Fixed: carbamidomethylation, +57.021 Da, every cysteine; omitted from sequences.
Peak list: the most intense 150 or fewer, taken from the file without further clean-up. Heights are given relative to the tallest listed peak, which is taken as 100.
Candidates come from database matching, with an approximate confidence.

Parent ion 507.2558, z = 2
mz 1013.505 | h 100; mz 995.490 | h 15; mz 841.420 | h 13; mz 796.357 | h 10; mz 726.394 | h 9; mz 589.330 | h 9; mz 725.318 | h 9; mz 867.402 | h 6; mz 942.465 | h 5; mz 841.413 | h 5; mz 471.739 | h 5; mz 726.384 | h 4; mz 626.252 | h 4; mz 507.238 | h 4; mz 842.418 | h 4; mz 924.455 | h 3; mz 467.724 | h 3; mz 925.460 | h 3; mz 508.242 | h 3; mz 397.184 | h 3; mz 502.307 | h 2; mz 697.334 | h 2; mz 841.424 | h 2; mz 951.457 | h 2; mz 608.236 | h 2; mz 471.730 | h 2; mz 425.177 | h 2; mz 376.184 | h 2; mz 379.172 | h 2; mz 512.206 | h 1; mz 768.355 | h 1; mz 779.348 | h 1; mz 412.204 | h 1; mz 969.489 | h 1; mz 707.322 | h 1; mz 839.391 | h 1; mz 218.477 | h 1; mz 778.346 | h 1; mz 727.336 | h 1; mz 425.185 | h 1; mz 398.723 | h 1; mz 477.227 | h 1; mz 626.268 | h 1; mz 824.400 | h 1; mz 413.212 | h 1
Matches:
- ATDHSNVAAK	99%
Modifications: none
Molecular formula: C41H68N14O16
Mass error: +3.2 ppm
Backbone bonds with an ion: 9 of 9
Order not shown by the fragments: none
Marked peaks:
397.184	a_4+
412.204	y_8-H2O++
425.177	b_4+
471.739	y_9++
502.307	y_5+
512.206	b_5+
589.330	y_6+
608.236	b_6-H2O+
626.252	b_6+
707.322	b_7-H2O+
725.318	b_7+
726.394	y_7+
778.346	b_8-H2O+
796.357	b_8+
824.400	y_8-NH3+
841.420	y_8+
842.418	y_8+ 13C
867.402	b_9+
924.455	y_9-H2O+
925.460	y_9-H2O+ 13C
942.465	y_9+
1013.505	p+

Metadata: Cleaved with trypsin. Note that the instrument was timsTOF HT.